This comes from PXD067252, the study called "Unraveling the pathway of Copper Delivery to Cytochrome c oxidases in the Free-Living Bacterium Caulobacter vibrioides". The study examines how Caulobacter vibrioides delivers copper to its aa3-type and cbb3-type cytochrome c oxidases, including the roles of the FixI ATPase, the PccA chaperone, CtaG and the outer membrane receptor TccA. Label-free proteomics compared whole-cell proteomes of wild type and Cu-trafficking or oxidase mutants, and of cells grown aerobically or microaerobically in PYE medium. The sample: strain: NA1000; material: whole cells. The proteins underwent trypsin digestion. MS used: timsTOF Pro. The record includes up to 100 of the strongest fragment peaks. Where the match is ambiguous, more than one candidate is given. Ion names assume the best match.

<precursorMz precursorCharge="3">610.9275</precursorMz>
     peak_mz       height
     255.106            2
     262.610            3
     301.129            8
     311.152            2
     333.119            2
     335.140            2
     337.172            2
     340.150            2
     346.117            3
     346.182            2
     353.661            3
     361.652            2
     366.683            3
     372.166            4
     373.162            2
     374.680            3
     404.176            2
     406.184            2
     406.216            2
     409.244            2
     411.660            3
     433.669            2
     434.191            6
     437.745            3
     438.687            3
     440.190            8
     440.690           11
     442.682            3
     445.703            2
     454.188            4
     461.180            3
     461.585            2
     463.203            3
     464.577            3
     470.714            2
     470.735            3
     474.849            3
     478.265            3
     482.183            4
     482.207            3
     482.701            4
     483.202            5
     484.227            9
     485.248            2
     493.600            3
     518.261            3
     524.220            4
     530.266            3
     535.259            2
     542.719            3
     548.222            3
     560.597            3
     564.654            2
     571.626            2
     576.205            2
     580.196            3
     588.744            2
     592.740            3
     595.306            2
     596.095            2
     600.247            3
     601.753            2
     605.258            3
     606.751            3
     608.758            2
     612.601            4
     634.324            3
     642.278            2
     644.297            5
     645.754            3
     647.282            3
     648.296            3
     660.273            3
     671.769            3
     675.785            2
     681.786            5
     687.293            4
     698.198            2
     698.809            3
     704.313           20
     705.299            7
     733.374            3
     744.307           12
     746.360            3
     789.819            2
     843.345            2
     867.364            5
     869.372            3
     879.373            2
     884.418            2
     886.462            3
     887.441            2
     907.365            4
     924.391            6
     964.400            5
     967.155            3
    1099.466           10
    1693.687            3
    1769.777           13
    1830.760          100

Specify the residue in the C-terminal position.
Arginine, symbol R.

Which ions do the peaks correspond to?
- parent, 1830.760
- y6, 704.313
- b6, 744.307
- y4, 484.227
- y7++, 434.191
- y8, 924.391
- b8, 964.400
- y7, 867.364
- b5, 687.293
- b4, 524.220
- b8++, 482.701
- b7++, 454.188
- b7, 907.365
- y14, 1693.687
- y5, 647.282
- b4++, 262.610
- b10++, 592.740
- parent-NH3+++, 605.258
- y11-NH3++, 645.754
- b5-H2O++, 335.140
- a7, 879.373

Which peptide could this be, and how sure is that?
HDRDYGYGYGYGHDR (99%)

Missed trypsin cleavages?
1, C-terminal to R3.

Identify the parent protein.
Uncharacterized protein (CCNA_03327, A0A0H3CCU2), residues 99 to 113.

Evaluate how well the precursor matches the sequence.
Calculation gives m/z 610.9241, hence an error of +5.5 ppm.